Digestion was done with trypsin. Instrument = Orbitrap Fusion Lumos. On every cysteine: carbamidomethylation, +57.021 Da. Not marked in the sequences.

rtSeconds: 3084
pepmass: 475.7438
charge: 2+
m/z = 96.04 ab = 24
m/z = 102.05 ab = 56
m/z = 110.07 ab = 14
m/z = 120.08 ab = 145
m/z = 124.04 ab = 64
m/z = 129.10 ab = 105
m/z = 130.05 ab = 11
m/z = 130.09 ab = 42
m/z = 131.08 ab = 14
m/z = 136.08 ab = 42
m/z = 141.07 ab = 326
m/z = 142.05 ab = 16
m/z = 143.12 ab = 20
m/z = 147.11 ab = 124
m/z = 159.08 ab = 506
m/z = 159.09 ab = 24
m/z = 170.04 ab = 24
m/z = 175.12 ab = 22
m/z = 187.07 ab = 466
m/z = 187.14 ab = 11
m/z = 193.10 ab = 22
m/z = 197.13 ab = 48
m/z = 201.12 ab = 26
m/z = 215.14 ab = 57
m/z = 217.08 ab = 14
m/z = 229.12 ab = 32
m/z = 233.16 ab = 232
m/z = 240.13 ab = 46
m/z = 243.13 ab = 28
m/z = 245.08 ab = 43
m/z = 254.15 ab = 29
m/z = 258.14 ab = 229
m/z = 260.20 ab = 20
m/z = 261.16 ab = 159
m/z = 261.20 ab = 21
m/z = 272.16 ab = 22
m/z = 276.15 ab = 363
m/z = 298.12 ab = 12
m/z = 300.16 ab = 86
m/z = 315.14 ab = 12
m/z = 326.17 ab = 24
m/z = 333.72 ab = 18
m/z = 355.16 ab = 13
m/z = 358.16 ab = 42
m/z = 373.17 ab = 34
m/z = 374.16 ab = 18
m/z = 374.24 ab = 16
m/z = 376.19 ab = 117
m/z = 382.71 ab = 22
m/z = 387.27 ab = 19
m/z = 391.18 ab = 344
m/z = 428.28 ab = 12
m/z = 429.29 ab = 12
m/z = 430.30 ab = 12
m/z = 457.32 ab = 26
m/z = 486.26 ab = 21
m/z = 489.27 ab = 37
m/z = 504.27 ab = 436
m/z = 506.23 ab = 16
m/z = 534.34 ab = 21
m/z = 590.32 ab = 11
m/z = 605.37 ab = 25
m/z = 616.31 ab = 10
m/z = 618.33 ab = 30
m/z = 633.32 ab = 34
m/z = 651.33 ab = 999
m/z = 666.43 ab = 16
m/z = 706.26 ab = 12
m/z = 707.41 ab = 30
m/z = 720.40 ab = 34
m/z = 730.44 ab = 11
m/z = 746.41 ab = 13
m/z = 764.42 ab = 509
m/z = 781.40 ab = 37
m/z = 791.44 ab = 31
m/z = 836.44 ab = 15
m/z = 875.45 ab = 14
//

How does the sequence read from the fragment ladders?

Neutral precursor mass: 949.473 Da, from m/z 475.7438 at charge 2+.

The y-ion series, read from the C-terminus, with a start of 19.018 (water plus a proton):
y1 147.11: +128.09 = K
y2 276.15: +129.04 = E
y3 391.18: +115.03 = D
y4 504.27: +113.09 = L/I
y5 651.33: +147.06 = F
y6 764.42: +113.09 = L/I
From the final y ion to the full peptide (MH+): 186.06 = perhaps W, or A + D, or E + G (order unknown)

b ions in order from the N-terminus, measured from a proton (1.007):
b 187.07: +186.06 = perhaps W, or A + D, or E + G (order unknown)
b 300.16: +113.09 = L/I

From these steps alone: [186.06 Da]LFLDEK. L stands for leucine or isoleucine, which have the same mass.

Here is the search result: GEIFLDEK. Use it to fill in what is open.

186.06: GE, 186.064 by calculation
Calculated mass 949.476 Da; observed 949.473 Da.

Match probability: 0.99
Fragment ions: 102.05 E immonium, 120.08 F immonium, 129.10 y1-H2O, 130.09 y1-NH3, 147.11 y1, 159.08 a2, 187.07 b2, 201.12 LD-CO internal, 215.14 EI-CO internal, 217.08 DE-CO internal, 229.12 LD internal, 233.16 IF-CO internal, 243.13 EI internal, 245.08 DE internal, 258.14 y2-H2O, 261.16 IF internal, 272.16 a3, 276.15 y2, 300.16 b3, 326.17 y5 2+, 358.16 LDE internal, 373.17 y3-H2O, 374.16 y3-NH3, 374.24 IFL internal, 376.19 FLD internal, 382.71 y6 2+, 391.18 y3, 486.26 y4-H2O, 504.27 y4, 633.32 y5-H2O, 651.33 y5, 746.41 y6-H2O, 764.42 y6, 875.45 y7-H2O